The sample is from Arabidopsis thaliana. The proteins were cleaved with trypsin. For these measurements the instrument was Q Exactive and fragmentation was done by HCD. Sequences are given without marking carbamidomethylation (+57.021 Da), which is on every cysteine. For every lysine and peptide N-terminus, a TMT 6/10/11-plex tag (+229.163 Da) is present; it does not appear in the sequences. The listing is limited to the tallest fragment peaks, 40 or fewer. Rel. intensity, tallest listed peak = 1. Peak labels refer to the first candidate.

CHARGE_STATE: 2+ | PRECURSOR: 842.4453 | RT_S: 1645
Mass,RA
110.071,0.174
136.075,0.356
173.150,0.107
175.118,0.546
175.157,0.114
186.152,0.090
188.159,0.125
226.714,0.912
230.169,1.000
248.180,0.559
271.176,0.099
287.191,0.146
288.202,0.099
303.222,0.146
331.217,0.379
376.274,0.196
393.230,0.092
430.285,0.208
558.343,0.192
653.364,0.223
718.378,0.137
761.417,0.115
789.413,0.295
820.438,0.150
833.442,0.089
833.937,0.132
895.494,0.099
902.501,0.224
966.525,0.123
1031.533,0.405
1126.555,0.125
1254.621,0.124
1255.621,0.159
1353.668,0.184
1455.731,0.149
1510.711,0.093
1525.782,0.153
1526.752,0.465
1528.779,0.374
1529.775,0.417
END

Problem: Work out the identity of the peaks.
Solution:
175.118	y1
288.202	y2
653.364	y5
895.494	y7
966.525	y8
1126.555	y9
1254.621	y10
1353.668	y11
331.217	b1
430.285	b2
558.343	b3
718.378	b4
789.413	b5
902.501	b6
1031.533	b7
271.176	y2-NH3
303.222	a1
761.417	a5
833.442	precursor-H2O^2
833.937	precursor-NH3^2
136.075	Imm-Y
230.169	whole tag
1255.621	y10 isotope

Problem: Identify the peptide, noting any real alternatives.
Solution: TVQCALEYTTLR
Reliability: near certain, 99%

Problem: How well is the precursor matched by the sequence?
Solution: The computed m/z is 842.4505; the error is therefore -6.2 ppm.

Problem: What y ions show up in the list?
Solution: y1, y2, y5, y7, y8, y9, y10 and y11.

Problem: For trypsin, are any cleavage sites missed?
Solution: No missed sites.

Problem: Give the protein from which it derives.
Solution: DNA-directed RNA polymerase II subunit RPB1 (NRPB1, P18616), residues 1153 to 1164 (not unique: other genes encoding it, 1).